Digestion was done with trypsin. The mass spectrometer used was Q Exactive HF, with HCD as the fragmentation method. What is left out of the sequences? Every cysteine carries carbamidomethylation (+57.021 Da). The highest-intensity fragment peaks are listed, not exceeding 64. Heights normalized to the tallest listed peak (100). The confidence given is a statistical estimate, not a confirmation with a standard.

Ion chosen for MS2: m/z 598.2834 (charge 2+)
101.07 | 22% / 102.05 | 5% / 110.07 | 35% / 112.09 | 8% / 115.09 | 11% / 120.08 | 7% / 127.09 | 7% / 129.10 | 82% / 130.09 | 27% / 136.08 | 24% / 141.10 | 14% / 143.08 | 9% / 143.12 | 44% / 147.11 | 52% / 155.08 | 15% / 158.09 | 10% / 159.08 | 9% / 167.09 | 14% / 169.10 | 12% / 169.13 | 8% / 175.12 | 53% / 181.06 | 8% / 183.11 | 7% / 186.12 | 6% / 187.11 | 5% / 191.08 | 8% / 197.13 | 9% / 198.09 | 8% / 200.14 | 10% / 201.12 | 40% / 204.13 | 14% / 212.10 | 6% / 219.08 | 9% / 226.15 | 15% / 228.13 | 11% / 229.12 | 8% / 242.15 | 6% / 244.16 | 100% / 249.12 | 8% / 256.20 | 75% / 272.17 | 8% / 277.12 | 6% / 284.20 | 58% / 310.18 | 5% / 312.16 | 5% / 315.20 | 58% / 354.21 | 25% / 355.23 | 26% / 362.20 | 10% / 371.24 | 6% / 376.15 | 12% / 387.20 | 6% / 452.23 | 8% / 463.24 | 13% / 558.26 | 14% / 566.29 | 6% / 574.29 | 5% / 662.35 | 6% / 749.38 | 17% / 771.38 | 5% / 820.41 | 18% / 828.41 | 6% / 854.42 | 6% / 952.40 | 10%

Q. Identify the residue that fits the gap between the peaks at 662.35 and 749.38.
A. The spacing of 87.03 matches serine (S), whose residue mass is 87.03.

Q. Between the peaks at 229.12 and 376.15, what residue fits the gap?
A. The difference is 147.03, which corresponds to methionine (M) with oxidation, residue mass 147.04.

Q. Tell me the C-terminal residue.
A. Lysine, symbol K.

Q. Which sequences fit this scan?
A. DLM[Oxidation]ASAQTGTGK
Confidence: confident

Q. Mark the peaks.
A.
| m/z | ion |
|---|---|
| 129.10 | y1-H2O |
| 147.11 | y1 |
| 201.12 | a2 |
| 130.09 | y1-NH3 |
| 101.07 | imm(Q) |
| 820.41 | y9 |
| 749.38 | y8 |
| 204.13 | y2 |
| 463.24 | y5 |
| 376.15 | b3 |
| 362.20 | y4 |
| 229.12 | b2 |
| 186.12 | y2-H2O |
| 662.35 | y7 |
| 566.29 | precursor-CH4SO^2 |
| 187.11 | y2-NH3 |
| 574.29 | y6-NH3 |

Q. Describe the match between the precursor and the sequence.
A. The m/z calculates to 598.2848, so the error is -2.3 ppm.

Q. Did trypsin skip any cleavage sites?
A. None.